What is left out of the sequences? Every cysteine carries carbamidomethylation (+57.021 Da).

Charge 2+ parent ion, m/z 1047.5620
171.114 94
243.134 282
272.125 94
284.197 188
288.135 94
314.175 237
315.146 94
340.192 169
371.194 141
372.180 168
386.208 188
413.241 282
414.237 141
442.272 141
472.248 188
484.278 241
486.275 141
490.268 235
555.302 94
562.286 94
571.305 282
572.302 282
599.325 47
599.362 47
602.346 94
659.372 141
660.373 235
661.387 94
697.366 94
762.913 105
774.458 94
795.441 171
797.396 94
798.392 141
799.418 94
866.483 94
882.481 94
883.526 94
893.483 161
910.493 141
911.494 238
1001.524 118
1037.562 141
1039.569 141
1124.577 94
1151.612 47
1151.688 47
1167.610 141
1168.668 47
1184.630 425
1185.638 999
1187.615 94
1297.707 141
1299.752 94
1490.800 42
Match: AVLEASPEIPSPMIGIVENK
Conf.: good
Other candidates: -
Modified residues: none | Molecular formula: C93H156N22O30S | Precursor mass error: +0.8 ppm | Intensity explained: 28% | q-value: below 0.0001 | Measured neutral mass: 2093.109 Da
Matched peaks:
ion	m/z
b2	171.114
b3	284.197
b4	413.241
y4-NH3	472.248
b5	484.278
b6	571.305
y5	602.346
y6	659.372
b8	797.396
b9	910.493
y11-NH3	1167.610
y11	1184.630
y12	1297.707

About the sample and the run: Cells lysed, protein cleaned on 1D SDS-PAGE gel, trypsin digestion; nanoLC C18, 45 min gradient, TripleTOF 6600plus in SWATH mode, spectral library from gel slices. Recorded for this sample: organism: Schwanniomyces etchellsii; strain: CECT 11406; material: yeast cells. Peptides were produced with trypsin as the protease. MS used: TripleTOF 6600+.